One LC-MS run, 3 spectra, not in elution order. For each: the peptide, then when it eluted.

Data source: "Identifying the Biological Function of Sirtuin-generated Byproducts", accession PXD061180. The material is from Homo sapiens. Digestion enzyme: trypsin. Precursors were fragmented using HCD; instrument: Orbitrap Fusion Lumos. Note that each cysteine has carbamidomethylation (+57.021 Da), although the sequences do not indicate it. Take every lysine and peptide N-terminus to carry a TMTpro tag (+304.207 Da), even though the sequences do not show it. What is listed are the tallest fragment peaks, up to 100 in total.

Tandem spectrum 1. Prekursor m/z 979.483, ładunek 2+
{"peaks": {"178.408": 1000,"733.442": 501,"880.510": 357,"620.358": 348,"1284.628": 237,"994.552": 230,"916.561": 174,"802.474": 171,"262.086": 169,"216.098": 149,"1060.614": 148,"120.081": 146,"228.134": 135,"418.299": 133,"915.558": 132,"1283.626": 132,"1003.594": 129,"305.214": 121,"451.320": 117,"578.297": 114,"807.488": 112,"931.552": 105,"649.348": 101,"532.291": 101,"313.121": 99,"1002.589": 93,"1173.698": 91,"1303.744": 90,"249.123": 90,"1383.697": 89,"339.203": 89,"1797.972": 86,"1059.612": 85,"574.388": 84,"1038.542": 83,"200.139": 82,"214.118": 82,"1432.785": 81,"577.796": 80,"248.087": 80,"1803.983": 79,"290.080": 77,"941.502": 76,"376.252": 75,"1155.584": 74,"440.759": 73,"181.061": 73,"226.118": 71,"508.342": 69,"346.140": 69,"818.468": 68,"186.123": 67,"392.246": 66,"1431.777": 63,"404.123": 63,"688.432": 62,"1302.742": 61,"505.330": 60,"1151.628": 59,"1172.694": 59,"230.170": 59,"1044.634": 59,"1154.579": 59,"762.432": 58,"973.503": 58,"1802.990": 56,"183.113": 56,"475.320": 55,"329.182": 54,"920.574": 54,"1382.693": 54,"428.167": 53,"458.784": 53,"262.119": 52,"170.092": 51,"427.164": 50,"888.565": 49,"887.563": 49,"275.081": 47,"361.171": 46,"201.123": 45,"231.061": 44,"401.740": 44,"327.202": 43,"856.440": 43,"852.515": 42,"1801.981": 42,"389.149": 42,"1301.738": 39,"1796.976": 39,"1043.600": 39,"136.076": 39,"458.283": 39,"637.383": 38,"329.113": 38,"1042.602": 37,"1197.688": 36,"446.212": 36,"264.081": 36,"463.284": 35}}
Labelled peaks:
120.081 imm(F)
231.061 y2-NH3
248.087 y2
305.214 whole tag
329.182 int(TNL)
361.171 y3
389.149 int(CEV)
392.246 b1
404.123 int(NCE)
505.330 b2
620.358 b3
733.442 b4
852.515 a5
880.510 b5
994.552 b6
1154.579 b7
1155.584 b7 isotope
1283.626 b8
1382.693 b9
1383.697 b9 isotope
Likeliest peptide: SLDLFNCEVTNLND - firm
Recorded at 82.1 min

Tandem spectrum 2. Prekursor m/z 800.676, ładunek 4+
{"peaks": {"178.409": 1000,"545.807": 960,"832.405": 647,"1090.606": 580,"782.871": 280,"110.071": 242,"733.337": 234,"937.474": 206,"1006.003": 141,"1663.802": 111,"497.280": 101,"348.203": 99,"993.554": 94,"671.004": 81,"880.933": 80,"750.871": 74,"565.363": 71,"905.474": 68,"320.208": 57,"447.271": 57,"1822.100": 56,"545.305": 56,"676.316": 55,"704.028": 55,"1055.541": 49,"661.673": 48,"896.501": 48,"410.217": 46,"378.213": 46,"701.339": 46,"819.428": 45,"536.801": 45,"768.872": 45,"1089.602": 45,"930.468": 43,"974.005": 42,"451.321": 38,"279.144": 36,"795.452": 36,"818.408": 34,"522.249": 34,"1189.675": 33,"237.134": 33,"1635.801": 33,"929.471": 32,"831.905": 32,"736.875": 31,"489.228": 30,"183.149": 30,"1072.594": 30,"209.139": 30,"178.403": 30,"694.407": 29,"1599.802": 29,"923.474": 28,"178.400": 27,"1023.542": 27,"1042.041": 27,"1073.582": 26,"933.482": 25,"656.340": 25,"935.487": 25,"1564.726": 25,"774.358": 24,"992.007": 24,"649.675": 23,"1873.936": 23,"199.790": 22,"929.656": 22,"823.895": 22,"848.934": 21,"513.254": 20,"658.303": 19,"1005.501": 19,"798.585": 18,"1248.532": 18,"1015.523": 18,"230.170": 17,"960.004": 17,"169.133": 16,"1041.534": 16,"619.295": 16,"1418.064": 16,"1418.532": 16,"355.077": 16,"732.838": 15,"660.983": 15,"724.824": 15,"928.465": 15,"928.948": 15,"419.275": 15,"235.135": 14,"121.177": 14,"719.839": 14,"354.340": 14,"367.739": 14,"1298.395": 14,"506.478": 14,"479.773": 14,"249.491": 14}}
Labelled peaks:
110.071 imm(H)
209.139 int(HV-CO)
237.134 int(HV)
348.203 int(PIH)
410.217 b4(2+)
447.271 int(VPIH)
451.321 y1
497.280 y6(2+)
536.801 y7-H2O(2+)
545.807 y7(2+)
565.363 y2
619.295 b8(2+)
671.004 b15(3+)
676.316 b9(2+)
694.407 y3
704.028 b16(3+)
724.824 b10-NH3(2+)
733.337 b10(2+)
774.358 b11-NH3(2+)
782.871 b11(2+)
795.452 y4
819.428 b4
823.895 b12-NH3(2+)
832.405 b12(2+)
880.933 b13(2+)
896.501 y5
928.465 b14-H2O(2+)
937.474 b14(2+)
993.554 y6
1006.003 b15(2+)
1055.541 b16(2+)
1072.594 y7-H2O
1073.582 y7-NH3
1090.606 y7
1189.675 y8
1564.726 b11
1599.802 b12-CH4SO
1635.801 a12
1663.802 b12
1873.936 b14
Likeliest peptide: RENDM(+15.99)SPSNNVVPIHVPPTTENK - firm
Recorded at 32.3 min

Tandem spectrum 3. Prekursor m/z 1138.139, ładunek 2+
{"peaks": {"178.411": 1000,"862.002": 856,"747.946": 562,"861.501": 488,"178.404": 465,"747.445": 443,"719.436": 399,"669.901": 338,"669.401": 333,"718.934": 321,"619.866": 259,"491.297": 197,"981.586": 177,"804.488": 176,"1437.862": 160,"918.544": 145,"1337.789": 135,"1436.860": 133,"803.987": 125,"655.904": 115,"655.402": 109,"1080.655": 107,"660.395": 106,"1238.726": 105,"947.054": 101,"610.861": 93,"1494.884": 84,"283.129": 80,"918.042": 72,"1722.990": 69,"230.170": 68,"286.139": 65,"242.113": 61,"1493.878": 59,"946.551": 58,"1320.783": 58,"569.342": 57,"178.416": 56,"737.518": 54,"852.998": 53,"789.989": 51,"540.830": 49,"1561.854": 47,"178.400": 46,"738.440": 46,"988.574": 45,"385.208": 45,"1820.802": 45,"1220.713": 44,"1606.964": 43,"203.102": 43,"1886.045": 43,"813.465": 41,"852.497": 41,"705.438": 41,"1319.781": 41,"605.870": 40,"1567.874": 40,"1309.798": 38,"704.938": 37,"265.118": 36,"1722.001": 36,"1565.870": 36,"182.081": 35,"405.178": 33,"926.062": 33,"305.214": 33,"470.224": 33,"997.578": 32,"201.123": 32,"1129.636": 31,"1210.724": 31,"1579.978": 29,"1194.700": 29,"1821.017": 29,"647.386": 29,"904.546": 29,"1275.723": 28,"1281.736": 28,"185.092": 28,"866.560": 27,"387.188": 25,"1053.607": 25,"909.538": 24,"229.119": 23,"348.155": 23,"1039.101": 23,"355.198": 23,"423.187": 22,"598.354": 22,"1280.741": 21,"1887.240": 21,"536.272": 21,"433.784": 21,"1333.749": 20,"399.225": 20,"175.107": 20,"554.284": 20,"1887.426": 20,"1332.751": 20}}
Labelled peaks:
182.081 y1
265.118 y2-H2O
283.129 y2
286.139 int(GID)
305.214 whole tag
385.208 int(VGID)
387.188 int(DLGT)
399.225 int(GIDL)
423.187 y4-H2O
536.272 y5-H2O
554.284 y5
718.934 b8(2+)
719.436 b8(2+) isotope
737.518 b1
738.440 b9-H2O(2+)
747.445 b9(2+)
747.946 b9(2+) isotope
803.987 b10(2+)
804.488 b10(2+) isotope
852.497 b11-H2O(2+)
852.998 b11-H2O(2+) isotope
861.501 b11(2+)
862.002 b11(2+) isotope
866.560 b2
909.538 b12-NH3(2+)
918.042 b12(2+)
918.544 b12(2+) isotope
946.551 b13(2+)
947.054 b13(2+) isotope
981.586 b3
1080.655 b4
1210.724 a6
1220.713 b6-H2O
1238.726 b6
1309.798 a7
1319.781 b7-H2O
1320.783 b7-H2O isotope
1337.789 b7
1436.860 b8
1437.862 b8 isotope
1493.878 b9
1494.884 b9 isotope
1606.964 b10
1722.001 b11
1722.990 b11 isotope
Likeliest peptide: KEDVGTVVGIDLGTTY - firm
Recorded at 71.7 min